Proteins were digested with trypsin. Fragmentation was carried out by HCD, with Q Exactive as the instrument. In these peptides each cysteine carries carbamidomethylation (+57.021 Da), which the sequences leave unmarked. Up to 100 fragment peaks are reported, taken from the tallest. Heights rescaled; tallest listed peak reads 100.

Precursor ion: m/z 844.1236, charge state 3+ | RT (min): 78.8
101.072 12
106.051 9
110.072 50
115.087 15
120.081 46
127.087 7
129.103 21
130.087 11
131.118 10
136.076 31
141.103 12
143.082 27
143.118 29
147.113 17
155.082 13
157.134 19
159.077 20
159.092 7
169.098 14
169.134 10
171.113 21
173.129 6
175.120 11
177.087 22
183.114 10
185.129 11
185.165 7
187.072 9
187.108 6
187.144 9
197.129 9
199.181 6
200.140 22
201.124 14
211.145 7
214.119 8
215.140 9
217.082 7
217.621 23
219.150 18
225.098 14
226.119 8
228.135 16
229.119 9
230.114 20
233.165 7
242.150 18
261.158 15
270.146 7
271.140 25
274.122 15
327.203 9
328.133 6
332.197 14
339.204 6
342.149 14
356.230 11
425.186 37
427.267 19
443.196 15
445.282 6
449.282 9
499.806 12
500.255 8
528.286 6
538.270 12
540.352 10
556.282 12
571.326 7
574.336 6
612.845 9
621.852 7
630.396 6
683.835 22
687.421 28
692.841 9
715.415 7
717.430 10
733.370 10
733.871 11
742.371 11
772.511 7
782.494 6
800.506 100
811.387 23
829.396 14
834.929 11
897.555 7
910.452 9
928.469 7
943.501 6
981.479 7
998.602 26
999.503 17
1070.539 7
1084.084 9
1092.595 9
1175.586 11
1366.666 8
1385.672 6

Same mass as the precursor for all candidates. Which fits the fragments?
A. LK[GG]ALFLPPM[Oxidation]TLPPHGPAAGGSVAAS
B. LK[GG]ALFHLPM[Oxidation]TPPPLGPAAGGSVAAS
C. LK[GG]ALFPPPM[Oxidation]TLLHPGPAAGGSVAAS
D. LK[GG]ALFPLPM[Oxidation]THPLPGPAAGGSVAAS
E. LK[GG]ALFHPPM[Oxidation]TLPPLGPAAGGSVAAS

Best fit: A
The counts of b and y ions that match are 14 for A, 7 for B, 7 for C, 11 for D and 7 for E.

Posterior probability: 99%
Assignments:
106.05 y1
110.07 H immonium
120.08 F immonium
159.08 y2-H2O
177.09 y2
226.12 int(GPA)
230.11 y3-H2O
242.15 int(VAA)
332.20 int(ALF)
339.20 b2-NH3
342.15 int(PPM[Oxidation])
356.23 b2
427.27 b3
443.20 int(PPM[Oxidation]T)
445.28 int(ALFL)
449.28 b7 2+
540.35 b4
556.28 int(PPM[Oxidation]TL)
571.33 b9 2+
574.34 int(K[GG]ALF)
612.85 b10-H2O 2+
621.85 b10 2+
687.42 b5
772.51 a6
782.49 b6-H2O
800.51 b6
897.56 b7
981.48 y12
1084.08 b21-NH3 2+
1092.60 b21 2+
1175.59 y14